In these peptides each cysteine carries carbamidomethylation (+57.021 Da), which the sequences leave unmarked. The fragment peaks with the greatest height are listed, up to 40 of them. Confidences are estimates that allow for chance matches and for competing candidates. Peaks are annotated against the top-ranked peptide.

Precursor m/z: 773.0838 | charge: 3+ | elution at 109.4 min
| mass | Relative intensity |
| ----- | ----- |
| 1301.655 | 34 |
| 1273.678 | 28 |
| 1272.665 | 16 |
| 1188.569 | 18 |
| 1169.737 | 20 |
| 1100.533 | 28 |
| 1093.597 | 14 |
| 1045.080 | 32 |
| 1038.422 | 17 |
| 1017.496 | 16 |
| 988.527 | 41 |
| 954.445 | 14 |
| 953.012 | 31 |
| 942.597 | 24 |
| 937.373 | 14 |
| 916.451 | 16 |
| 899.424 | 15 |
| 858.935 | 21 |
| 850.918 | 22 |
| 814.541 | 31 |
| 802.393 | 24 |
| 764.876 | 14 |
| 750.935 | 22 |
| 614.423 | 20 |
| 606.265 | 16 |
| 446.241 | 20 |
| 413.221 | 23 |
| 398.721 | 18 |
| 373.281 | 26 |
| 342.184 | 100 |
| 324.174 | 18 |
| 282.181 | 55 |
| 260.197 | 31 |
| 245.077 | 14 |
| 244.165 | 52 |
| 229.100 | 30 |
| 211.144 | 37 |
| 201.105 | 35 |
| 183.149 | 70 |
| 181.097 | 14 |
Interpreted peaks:
- 260.197: y2
- 373.281: y3
- 614.423: y5
- 814.541: y7
- 942.597: y8
- 750.935: y13 2+
- 953.012: y17 2+
- 988.527: y18 2+
- 1045.080: y19 2+
- 1093.597: y20 2+
- 229.100: b2
- 342.184: b3
- 413.221: b4
- 324.174: b3-H2O
- 201.105: a2
- 183.149: int. PL-CO
- 211.144: int. PL
- 282.181: int. PLA
Top candidate: MPLATSTDHGHNLQTVQLLIK (confidence 99%)
Modifications: none; Calculated monoisotopic mass: 2316.2260 Da; Bonds covered: 10 of 20; Organism: Mus musculus

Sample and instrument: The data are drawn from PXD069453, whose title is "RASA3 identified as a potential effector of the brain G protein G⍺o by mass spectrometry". Origin (species): Mus musculus. Conditions of this sample: material: whole brain lysate immunoprecipitate; treatment: control IgG IP; extract: gel plug in-gel tryptic digest. Peptides were generated by digestion with trypsin. Which instrument? Q Exactive Plus.